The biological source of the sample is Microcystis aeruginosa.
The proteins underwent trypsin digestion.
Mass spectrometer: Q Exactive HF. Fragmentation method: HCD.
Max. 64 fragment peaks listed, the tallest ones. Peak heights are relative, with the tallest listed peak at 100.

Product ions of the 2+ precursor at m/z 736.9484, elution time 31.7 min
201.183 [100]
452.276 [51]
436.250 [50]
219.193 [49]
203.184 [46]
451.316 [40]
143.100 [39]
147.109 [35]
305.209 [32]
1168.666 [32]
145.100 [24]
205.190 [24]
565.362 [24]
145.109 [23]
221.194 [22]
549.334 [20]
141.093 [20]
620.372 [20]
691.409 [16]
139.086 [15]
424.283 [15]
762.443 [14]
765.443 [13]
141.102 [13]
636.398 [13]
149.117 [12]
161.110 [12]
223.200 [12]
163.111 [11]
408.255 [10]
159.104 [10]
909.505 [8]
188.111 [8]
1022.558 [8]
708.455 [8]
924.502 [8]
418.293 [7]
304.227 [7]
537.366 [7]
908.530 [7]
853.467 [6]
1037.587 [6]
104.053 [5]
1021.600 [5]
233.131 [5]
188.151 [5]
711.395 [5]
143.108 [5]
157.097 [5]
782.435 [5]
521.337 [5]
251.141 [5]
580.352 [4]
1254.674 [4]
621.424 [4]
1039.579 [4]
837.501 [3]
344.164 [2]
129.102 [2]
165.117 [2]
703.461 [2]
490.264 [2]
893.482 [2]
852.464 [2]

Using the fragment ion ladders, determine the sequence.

The precursor has m/z 736.9484 and charge 2+, which gives a neutral mass of 1471.882 Da.

y series, reading in from the C-terminus, initial value water plus a proton (19.018):
y1 451.316: +432.298 = K(+304.21)
y3 621.424: +170.108 = possibly A + V, or G + L/I (order not shown)
y4 708.455: +87.031 = S
y5 837.501: +129.046 = E
y6 908.530: +71.029 = A
y7 1021.600: +113.070 = L/I
From the final y ion to the full peptide (MH+): 451.29 = F with the terminal +304.21

Reading the b ions from the N-terminus, with a proton (1.007) as the start:
b1 452.276: +451.269 = F with the terminal +304.21
b2 565.362: +113.086 = L/I
b3 636.398: +71.036 = A
b4 765.443: +129.045 = E
b5 852.464: +87.021 = S
b6 909.505: +57.041 = G
Delta mass, final b ion to full peptide (MH+ minus water): 545.37 = possibly K(+304.21) + L/I (order not shown)

Across the two ladders, b 909.505 to the complement of y 451.316: 113.08 = L/I

It matches (itraq8)-FIAESGLK(itraq8), which is 1471.886 Da by calculation. Telling L from I takes more than these masses.

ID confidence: 0.99
Annotation:
452.276	b1
451.316	y1
305.209	tag ion
565.362	b2
424.283	a1
765.443	b4
636.398	b3
909.505	b6
708.455	y4
537.366	a2
908.530	y6
1021.600	y7
621.424	y3
837.501	y5
852.464	b5